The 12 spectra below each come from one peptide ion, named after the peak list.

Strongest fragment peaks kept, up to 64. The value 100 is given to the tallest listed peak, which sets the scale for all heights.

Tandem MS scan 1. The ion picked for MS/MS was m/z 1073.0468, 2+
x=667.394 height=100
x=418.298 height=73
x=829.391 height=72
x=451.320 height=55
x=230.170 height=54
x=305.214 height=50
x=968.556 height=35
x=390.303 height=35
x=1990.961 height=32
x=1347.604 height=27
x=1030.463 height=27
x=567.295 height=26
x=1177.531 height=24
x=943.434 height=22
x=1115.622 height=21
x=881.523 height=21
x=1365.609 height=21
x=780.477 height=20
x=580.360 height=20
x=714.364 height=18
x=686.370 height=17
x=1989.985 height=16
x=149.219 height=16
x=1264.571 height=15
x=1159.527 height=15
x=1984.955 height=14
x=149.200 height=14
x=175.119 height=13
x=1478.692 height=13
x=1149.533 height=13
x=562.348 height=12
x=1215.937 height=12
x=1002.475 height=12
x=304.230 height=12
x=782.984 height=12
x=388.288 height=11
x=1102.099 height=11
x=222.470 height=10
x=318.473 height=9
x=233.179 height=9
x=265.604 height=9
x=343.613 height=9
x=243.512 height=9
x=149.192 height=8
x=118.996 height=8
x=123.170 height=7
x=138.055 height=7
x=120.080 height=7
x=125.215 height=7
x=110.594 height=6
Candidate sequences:
1) [+304.2071]-LC[+45.9877]FDNSFSTISEK[+304.2071] [very likely]
Interpreted peaks:
120.080	imm(F)
305.214	whole tag
390.303	a1
418.298	b1
451.320	y1
562.348	y2-H2O
567.295	b2
580.360	y2
667.394	y3
686.370	a3
714.364	b3
780.477	y4
829.391	b4
881.523	y5
943.434	b5
968.556	y6
1002.475	a6
1030.463	b6
1115.622	y7
1149.533	a7
1159.527	b7-H2O
1177.531	b7
1264.571	b8
1347.604	b9-H2O
1365.609	b9
1478.692	b10

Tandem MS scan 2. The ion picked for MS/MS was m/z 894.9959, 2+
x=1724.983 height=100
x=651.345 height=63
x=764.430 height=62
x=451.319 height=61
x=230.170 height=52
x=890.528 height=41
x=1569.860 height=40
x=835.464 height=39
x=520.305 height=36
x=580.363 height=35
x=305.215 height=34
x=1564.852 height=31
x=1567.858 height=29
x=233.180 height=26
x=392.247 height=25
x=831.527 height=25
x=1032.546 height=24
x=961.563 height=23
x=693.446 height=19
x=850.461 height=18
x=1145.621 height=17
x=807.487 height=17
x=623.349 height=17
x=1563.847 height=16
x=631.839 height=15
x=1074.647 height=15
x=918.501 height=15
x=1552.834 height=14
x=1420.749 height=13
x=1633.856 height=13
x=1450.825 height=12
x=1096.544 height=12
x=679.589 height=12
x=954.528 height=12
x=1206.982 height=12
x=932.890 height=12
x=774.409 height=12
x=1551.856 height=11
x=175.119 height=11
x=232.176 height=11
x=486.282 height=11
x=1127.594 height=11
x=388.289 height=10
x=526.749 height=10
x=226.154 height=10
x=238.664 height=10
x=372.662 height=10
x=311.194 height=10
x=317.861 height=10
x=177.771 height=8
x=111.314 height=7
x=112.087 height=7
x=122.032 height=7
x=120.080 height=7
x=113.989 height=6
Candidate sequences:
1) [+304.2071]-SQMLAM[+15.9949]NIEK[+304.2071] [near certain]
Interpreted peaks:
305.215	whole tag
392.247	b1
451.319	y1
520.305	b2
580.363	y2
623.349	a3
651.345	b3
693.446	y3
764.430	b4
807.487	y4
835.464	b5
890.528	y5-CH4SO
918.501	b6-CH4SO
954.528	y5
961.563	y6-CH4SO
1032.546	b7-CH4SO
1074.647	y7-CH4SO
1096.544	b7

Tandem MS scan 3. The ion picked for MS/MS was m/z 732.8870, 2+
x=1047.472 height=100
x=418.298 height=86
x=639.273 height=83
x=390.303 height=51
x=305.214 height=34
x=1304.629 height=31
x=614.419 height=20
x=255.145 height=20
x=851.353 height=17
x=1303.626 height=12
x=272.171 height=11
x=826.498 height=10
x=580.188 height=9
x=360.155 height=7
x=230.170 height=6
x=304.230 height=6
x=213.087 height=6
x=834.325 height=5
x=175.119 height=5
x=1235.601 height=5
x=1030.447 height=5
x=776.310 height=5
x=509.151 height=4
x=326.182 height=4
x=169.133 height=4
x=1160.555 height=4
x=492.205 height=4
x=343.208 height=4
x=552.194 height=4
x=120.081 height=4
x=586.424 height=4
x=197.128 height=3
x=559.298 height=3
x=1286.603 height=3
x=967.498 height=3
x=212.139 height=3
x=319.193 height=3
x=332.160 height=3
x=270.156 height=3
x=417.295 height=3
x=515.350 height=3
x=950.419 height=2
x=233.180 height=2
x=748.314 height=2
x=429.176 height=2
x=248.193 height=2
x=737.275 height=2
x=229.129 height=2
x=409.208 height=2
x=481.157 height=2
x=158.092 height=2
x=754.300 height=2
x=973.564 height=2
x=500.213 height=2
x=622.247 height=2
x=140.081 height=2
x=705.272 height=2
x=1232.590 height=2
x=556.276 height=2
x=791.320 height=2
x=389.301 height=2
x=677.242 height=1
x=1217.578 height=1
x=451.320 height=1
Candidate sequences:
1) [+304.2071]-IPVPDFC[+45.9877]APR [very likely]
Interpreted peaks:
120.081	imm(F)
158.092	y1-NH3
169.133	int PV-CO
175.119	y1
197.128	int PV
213.087	int PD
255.145	y2-NH3
272.171	y2
305.214	whole tag
326.182	y3-NH3
343.208	y3
360.155	int PDF
390.303	a1
409.208	int PVPD
418.298	b1
492.205	y4
509.151	int PDFC[+45.9877]
515.350	b2
556.276	int PVPDF
580.188	int PDFC[+45.9877]A
586.424	a3
614.419	b3
622.247	y5-NH3
639.273	y5
677.242	int PDFC[+45.9877]AP
705.272	int PVPDFC[+45.9877]
737.275	y6-NH3
754.300	y6
826.498	b5
834.325	y7-NH3
851.353	y7
950.419	y8
973.564	b6
1030.447	y9-NH3
1047.472	y9

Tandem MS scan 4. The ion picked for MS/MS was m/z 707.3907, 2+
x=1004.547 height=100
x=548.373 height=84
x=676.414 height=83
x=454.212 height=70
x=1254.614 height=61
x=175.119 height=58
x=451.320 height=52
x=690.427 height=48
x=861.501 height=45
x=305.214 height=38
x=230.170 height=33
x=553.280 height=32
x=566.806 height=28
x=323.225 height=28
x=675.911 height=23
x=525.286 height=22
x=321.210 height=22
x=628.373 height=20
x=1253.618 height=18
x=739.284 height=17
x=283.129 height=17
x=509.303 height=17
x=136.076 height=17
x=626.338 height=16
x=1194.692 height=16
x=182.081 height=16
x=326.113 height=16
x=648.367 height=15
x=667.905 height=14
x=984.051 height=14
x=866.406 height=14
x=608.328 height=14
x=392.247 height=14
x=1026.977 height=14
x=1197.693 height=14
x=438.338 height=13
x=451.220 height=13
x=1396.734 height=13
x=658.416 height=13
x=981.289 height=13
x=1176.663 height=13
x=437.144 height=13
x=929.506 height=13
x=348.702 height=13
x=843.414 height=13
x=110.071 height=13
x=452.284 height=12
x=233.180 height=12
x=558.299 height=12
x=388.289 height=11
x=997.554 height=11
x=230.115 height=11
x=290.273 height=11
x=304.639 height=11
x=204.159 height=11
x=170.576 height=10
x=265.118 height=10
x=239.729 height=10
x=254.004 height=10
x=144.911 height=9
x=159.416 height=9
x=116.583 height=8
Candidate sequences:
1) [+304.2071]-C[+45.9877]VPSEPK[+304.2071] [very likely]
Interpreted peaks:
305.214	whole tag
451.320	y1
454.212	b1
525.286	a2
548.373	y2
553.280	b2
861.501	y5
866.406	b5

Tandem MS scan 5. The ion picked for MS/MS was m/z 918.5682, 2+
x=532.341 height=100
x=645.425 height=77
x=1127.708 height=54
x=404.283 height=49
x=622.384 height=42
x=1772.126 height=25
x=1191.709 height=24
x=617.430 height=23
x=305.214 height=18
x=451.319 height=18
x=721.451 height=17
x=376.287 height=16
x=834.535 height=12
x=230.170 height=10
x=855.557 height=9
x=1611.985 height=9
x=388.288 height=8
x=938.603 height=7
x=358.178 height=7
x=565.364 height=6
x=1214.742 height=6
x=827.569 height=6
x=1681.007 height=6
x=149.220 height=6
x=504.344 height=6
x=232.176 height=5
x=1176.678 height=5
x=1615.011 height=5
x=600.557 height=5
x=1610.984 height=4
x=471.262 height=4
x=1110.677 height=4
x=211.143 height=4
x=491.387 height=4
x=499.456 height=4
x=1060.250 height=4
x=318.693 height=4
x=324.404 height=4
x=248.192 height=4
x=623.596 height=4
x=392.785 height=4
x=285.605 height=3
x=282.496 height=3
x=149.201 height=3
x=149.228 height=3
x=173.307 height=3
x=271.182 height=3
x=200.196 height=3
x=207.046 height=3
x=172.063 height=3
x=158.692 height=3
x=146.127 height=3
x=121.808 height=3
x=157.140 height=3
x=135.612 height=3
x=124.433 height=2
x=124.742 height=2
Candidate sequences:
1) [+304.2071]-VQIPIM[+15.9949]LVGNK[+304.2071] [near certain]
Interpreted peaks:
211.143	int IP
305.214	whole tag
358.178	int PIM[+15.9949]
376.287	a1
404.283	b1
451.319	y1
471.262	int IPIM[+15.9949]
504.344	a2
532.341	b2
565.364	y2
617.430	a3
622.384	y3
645.425	b3
721.451	y4
827.569	a5
834.535	y5
855.557	b5
938.603	b6-CH4SO
1127.708	y8-CH4SO
1191.709	y8
1214.742	b8

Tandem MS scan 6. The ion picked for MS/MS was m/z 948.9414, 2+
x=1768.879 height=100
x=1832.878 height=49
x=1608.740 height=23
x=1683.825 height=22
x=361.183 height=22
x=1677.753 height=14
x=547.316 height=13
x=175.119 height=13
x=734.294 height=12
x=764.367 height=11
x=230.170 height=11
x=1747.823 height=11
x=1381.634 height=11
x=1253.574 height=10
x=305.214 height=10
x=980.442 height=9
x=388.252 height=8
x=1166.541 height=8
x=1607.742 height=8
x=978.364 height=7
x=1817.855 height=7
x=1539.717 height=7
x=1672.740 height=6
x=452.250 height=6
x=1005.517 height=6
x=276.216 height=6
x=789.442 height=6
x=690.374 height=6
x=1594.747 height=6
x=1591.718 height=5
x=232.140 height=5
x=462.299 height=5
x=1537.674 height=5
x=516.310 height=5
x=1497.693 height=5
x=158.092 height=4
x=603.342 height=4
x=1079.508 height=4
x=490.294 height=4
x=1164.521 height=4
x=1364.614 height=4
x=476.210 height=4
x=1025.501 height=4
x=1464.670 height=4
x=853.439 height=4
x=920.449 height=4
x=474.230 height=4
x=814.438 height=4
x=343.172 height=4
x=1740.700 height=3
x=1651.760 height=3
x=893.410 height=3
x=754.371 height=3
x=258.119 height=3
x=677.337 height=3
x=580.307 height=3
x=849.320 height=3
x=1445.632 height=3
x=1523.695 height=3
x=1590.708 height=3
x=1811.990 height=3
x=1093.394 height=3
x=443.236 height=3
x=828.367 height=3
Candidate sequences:
1) [+304.2071]-M[+15.9949]QSSVSESSFQM[+15.9949]GR [very likely]
Interpreted peaks:
158.092	y1-NH3
175.119	y1
232.140	y2
305.214	whole tag
443.236	y4-CH4SO
452.250	b1
516.310	b2-CH4SO
580.307	b2
603.342	b3-CH4SO
677.337	y6-CH4SO
690.374	b4-CH4SO
754.371	b4
764.367	y7-CH4SO
789.442	b5-CH4SO
828.367	y7
853.439	b5
893.410	y8-CH4SO
980.442	y9-CH4SO
1005.517	b7-CH4SO
1079.508	y10-CH4SO
1166.541	y11-CH4SO
1253.574	y12-CH4SO
1381.634	y13-CH4SO
1445.632	y13

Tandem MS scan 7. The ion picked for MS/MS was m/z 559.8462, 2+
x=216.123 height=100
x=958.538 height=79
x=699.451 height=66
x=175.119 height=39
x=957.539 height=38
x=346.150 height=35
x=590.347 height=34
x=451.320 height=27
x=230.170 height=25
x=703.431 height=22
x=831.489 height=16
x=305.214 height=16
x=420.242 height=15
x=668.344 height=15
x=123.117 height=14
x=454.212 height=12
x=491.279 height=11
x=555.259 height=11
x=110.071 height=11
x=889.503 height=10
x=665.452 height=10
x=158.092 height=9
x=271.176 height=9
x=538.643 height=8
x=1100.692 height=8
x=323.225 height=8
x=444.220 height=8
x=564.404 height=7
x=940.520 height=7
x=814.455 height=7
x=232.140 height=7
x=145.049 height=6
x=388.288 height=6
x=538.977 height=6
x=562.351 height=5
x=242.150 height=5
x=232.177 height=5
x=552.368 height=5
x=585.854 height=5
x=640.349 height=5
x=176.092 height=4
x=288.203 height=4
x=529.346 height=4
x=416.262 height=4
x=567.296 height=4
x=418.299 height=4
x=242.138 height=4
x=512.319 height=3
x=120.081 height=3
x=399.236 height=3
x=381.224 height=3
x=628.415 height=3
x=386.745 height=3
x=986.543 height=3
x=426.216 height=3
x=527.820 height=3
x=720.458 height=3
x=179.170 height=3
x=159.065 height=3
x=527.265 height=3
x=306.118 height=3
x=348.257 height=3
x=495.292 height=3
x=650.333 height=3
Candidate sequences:
1) [+304.2071]-DAVLQLR [near certain]
Interpreted peaks:
158.092	y1-NH3
175.119	y1
271.176	y2-NH3
288.203	y2
305.214	whole tag
399.236	y3-NH3
416.262	y3
420.242	b1
491.279	b2
512.319	y4-NH3
529.346	y4
562.351	a3
590.347	b3
628.415	y5
699.451	y6
703.431	b4
814.455	b5-NH3
831.489	b5

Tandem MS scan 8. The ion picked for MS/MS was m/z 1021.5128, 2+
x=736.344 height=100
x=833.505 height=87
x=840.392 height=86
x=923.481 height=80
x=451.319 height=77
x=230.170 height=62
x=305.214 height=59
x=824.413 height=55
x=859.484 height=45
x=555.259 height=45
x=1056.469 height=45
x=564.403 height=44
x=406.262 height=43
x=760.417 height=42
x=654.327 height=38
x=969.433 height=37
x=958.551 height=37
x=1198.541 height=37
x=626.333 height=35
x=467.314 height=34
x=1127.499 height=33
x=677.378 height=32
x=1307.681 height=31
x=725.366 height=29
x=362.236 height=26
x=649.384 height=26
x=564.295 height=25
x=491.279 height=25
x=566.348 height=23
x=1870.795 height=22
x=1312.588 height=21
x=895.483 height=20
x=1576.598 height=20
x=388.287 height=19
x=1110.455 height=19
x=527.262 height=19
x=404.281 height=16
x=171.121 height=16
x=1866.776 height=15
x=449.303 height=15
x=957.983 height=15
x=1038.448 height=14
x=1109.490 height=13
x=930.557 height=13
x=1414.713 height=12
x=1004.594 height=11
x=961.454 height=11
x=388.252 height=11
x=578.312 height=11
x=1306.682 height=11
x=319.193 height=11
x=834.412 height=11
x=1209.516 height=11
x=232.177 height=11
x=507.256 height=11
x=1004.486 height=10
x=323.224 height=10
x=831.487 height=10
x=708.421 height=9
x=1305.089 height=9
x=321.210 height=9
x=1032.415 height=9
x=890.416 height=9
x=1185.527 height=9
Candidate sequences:
1) [+304.2071]-GSDGDPGAC[+45.9877]VPGDLK[+304.2071] [very likely]
Interpreted peaks:
305.214	whole tag
362.236	b1
451.319	y1
564.295	b3
564.403	y2
736.344	b5
833.505	y5
890.416	b7
961.454	b8
1110.455	b9
1209.516	b10
1306.682	y10

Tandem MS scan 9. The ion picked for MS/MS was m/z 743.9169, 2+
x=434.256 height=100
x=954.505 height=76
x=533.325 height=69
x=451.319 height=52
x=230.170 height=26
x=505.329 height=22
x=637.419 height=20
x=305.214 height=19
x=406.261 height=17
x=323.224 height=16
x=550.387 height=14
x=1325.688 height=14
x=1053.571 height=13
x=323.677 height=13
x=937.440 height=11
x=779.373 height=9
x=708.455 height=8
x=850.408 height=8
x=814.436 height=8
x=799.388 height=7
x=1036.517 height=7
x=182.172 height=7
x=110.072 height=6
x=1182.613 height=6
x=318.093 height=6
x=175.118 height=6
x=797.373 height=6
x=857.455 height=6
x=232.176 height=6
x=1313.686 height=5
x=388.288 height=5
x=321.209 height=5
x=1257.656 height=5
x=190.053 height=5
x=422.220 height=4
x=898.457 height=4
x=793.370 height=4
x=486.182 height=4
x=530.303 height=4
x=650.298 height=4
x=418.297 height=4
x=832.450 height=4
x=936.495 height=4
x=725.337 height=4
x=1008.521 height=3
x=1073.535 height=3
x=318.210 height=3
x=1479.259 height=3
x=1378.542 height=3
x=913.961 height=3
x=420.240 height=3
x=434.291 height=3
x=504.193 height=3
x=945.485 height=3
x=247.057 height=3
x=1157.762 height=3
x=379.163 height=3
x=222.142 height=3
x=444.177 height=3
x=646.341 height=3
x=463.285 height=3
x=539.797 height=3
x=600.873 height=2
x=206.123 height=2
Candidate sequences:
1) [+304.2071]-EVPC[+45.9877]ASVK[+304.2071] [very likely]
Interpreted peaks:
247.057	int PC[+45.9877]
305.214	whole tag
318.093	int PC[+45.9877]A
406.261	a1
434.256	b1
434.291	y1-NH3
451.319	y1
504.193	int PC[+45.9877]ASV
505.329	a2
533.325	b2
550.387	y2
637.419	y3
708.455	y4
779.373	b4
850.408	b5
857.455	y5
936.495	y6-H2O
937.440	b6
954.505	y6
1008.521	a7
1036.517	b7
1053.571	y7

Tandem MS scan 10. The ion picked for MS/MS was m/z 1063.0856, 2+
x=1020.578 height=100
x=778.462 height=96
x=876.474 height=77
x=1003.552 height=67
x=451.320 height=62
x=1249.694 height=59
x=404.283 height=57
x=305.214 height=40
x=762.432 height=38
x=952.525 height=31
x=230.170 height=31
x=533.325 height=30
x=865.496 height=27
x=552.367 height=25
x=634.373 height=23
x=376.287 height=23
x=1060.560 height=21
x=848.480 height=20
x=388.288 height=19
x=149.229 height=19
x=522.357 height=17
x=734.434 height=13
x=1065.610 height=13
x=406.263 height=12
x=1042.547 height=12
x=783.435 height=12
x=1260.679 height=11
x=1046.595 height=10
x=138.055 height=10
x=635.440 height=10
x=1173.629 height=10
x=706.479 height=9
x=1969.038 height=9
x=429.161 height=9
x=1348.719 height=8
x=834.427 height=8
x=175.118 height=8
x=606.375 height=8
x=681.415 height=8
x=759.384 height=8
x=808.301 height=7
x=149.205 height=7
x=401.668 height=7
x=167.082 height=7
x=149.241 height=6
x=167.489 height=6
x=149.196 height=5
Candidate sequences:
1) [+304.2071]-VETQNPSLSSPETK[+304.2071] [near certain]
Interpreted peaks:
305.214	whole tag
376.287	a1
404.283	b1
451.320	y1
533.325	b2
552.367	y2
606.375	a3
634.373	b3
681.415	y3
734.434	a4
762.432	b4
778.462	y4
848.480	a5
865.496	y5
876.474	b5
952.525	y6
1042.547	b7-H2O
1060.560	b7
1065.610	y7
1249.694	y9
1260.679	b9

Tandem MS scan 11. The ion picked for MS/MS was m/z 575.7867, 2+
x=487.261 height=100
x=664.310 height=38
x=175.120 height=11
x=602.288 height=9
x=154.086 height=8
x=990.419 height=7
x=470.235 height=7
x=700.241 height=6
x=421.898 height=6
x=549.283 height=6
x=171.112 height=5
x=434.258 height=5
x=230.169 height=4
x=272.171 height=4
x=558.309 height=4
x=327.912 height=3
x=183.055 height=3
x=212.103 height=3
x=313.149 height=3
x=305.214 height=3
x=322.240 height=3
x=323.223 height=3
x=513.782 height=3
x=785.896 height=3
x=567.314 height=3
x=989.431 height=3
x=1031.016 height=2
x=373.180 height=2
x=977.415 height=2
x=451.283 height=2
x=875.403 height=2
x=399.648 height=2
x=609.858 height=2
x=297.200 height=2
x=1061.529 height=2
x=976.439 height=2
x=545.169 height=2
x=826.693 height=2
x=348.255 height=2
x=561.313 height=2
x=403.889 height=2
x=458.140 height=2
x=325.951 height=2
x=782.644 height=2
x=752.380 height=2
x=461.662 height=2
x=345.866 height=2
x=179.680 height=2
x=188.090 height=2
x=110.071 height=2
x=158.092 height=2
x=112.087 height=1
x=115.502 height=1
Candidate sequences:
1) [+304.2071]-EDDPNTR [near certain]
Interpreted peaks:
112.087	imm(R-NH3)
158.092	y1-NH3
175.120	y1
212.103	int PN
305.214	whole tag
313.149	int PNT
373.180	y3-NH3
434.258	b1
470.235	y4-NH3
487.261	y4
549.283	b2
602.288	y5
664.310	b3
875.403	b5

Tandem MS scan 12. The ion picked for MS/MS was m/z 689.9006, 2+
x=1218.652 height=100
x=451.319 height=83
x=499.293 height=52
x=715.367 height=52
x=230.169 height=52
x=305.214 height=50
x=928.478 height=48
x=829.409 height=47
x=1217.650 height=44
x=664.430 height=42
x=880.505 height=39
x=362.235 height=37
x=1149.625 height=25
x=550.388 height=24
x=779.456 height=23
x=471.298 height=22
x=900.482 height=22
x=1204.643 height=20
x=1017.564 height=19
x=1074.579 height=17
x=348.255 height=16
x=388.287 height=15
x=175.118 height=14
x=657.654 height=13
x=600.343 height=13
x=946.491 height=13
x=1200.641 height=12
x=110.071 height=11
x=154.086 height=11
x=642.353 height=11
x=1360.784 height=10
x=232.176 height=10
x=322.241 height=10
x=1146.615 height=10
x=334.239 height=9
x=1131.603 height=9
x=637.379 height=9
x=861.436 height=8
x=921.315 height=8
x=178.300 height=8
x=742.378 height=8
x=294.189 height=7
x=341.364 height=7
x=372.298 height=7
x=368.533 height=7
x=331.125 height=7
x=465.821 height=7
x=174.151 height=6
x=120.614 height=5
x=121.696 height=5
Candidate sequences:
1) [+304.2071]-GHTDNVK[+304.2071] [near certain]
Interpreted peaks:
110.071	imm(H)
305.214	whole tag
331.125	int TDN
334.239	a1
362.235	b1
451.319	y1
471.298	a2
499.293	b2
550.388	y2
600.343	b3
664.430	y3
715.367	b4
779.456	y4
829.409	b5
880.505	y5
900.482	a6
928.478	b6
1017.564	y6

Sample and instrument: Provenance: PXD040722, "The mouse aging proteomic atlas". Sample from Mus musculus. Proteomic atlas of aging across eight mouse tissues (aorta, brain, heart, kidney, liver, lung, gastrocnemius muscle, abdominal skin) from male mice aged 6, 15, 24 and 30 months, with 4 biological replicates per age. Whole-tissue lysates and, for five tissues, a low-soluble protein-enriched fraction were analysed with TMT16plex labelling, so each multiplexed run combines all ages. The digest was prepared with trypsin. Mass spectrometer: Orbitrap Fusion Lumos.